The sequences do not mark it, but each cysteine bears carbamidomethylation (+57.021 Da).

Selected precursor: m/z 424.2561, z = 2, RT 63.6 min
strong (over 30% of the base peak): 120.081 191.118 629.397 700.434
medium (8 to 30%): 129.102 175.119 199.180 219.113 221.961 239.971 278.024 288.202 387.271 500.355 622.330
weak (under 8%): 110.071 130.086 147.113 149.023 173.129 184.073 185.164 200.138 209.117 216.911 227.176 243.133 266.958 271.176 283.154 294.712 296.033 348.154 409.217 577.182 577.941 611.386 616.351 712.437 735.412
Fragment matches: 120.081 -> immonium F, 175.119 -> y(1), 191.118 -> a(2), 219.113 -> b(2), 243.133 -> int EL, 271.176 -> y(2)-NH3, 288.202 -> y(2), 348.154 -> b(3), 387.271 -> y(3), 500.355 -> y(4), 611.386 -> y(5)-H2O, 629.397 -> y(5), 700.434 -> y(6)
Peptide candidates:
* FAELVIR (99%)
Modified residues: none
Elemental formula: C40H66N10O10
Calculated mass: 846.4963 Da
Bonds covered: 6 of 6
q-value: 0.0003
Species: Phaffia rhodozyma
Measured neutral mass: 846.498 Da
Residues whose order the peaks leave open: none

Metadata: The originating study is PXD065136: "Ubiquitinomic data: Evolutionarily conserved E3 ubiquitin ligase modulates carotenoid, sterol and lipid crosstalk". The sample derives from Phaffia rhodozyma. Sample conditions: strain: CBS 6938; material: cells; time: 12 h culture; extract: K-ε-GG ubiquitin remnant peptide enrichment. enzyme=trypsin. Note that the data were acquired on Q Exactive HF-X with HCD fragmentation.